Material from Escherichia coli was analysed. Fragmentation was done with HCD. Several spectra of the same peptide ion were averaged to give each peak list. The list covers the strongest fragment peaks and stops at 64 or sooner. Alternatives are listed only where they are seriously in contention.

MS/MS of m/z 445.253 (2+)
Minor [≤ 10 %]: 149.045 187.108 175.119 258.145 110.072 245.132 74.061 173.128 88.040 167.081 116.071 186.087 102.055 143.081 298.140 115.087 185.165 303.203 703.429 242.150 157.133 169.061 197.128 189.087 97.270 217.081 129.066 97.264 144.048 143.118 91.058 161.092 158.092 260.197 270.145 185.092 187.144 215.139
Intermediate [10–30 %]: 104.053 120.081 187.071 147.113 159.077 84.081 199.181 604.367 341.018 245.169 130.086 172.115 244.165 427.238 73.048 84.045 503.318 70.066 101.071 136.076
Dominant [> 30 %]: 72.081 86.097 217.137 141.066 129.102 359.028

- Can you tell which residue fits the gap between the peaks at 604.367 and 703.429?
  The distance between the peaks is 99.062, which fits the residue mass of valine (V), 99.068.

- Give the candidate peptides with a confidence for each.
  ADVTSLGVK - firm

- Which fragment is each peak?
  72.081 imm(V) | 74.061 imm(T) | 84.081 imm(K-NH3) | 86.097 imm(L/I) | 88.040 imm(D) | 129.102 y1-H2O | 130.086 y1-NH3 | 147.113 y1 | 159.077 a2 | 169.061 b2-H2O | 187.071 b2 | 258.145 a3 | 303.203 y3 | 503.318 y5 | 604.367 y6 | 703.429 y7

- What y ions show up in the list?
  y1, y3, y5, y6 and y7.